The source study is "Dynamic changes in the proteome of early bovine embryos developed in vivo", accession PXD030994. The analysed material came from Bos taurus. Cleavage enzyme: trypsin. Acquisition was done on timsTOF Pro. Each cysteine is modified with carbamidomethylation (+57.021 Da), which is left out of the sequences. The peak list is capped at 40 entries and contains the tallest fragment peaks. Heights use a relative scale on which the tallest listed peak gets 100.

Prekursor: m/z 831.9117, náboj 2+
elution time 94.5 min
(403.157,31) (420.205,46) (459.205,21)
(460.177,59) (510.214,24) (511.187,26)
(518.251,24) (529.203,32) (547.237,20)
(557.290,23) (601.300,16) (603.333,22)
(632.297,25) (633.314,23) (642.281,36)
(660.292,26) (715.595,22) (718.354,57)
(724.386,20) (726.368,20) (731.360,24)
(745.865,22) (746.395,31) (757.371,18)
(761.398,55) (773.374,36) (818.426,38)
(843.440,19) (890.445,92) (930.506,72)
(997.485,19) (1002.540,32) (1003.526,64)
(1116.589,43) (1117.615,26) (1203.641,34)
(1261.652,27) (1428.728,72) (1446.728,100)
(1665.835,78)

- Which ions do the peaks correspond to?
  403.157 [b(3)], 420.205 [y(4)], 460.177 [b(4)], 529.203 [b(5)-H2O], 632.297 [a(6)], 642.281 [b(6)-H2O], 660.292 [b(6)], 761.398 [y(7)], 773.374 [b(7)], 890.445 [y(8)], 1003.526 [y(9)], 1116.589 [y(10)], 1203.641 [y(11)], 1428.728 [y(13)-H2O], 1446.728 [y(13)]

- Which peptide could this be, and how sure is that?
  * SEWGSLLEELVSEGK (0.99)
Likely also present: SLTDELALVDVLEDK, charge 2, m/z 830.43; its peaks: 603.333 [y(5)], 718.354 [y(6)], 843.440 [b(8)], 930.506 [y(8)]